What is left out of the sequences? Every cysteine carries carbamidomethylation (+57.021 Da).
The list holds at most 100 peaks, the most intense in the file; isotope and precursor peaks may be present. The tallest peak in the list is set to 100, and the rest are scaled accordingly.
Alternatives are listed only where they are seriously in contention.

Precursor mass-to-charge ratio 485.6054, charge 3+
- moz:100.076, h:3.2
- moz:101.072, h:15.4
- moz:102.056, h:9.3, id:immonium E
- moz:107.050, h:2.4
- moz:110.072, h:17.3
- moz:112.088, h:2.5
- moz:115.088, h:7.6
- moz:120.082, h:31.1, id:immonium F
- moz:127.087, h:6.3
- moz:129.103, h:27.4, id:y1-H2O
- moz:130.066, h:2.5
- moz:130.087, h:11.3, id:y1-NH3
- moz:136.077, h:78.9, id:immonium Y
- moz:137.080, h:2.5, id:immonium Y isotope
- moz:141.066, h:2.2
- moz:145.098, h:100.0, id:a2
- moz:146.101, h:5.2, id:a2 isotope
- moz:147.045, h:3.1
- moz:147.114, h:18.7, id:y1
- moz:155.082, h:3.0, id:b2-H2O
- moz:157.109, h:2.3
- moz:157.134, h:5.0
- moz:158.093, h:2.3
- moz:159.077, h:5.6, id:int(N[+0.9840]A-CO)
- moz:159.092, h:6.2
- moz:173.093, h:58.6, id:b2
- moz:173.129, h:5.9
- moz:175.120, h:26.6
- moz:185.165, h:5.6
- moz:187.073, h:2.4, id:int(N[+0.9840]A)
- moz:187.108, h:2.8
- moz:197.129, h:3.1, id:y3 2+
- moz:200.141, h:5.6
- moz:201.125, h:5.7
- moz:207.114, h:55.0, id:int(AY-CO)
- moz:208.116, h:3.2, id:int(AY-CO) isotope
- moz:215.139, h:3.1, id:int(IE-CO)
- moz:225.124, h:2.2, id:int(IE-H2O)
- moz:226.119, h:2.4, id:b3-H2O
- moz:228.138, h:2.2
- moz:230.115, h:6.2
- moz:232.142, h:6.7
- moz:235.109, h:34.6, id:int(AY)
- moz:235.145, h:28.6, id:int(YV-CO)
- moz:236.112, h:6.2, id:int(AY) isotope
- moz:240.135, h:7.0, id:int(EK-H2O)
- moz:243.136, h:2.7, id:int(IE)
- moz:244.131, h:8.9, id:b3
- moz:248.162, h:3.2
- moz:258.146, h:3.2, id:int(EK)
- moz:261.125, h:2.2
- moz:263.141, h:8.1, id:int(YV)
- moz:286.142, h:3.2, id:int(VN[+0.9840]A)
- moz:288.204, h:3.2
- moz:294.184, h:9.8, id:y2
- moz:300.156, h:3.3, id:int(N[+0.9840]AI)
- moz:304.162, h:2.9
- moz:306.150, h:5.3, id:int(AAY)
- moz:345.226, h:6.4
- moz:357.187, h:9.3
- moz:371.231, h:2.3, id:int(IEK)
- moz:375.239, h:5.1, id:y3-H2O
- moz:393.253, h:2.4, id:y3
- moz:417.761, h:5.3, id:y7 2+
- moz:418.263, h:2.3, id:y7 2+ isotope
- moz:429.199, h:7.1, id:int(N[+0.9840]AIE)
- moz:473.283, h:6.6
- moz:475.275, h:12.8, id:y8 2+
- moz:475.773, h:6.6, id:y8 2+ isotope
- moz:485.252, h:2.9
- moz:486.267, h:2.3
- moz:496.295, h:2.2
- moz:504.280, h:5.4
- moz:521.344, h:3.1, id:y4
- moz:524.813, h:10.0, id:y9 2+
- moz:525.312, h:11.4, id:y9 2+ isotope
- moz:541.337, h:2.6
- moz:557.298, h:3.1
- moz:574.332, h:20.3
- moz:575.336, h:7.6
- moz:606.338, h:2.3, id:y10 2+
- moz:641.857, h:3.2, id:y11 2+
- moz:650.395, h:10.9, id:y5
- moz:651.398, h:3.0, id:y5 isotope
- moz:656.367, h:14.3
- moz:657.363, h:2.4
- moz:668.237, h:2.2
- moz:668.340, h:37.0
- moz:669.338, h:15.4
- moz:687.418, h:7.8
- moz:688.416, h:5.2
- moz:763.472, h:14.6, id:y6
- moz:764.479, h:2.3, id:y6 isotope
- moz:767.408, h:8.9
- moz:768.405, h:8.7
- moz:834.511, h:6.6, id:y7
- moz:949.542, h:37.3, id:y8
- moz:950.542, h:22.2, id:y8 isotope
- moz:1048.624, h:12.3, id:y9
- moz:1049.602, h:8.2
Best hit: TAAYVN[+0.9840]AIEKVFK (high, 99%)
Mods: deamidation on N6
Monoisotopic mass: 1453.7817 Da
Intensity explained: 68%
Bonds covered: 11 of 12
Neutral mass: 1453.794 Da
Residues whose order the peaks leave open: T1-A2

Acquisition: organism=Homo sapiens. The protein sample was treated with trypsin for digestion. Fragmentation by HCD.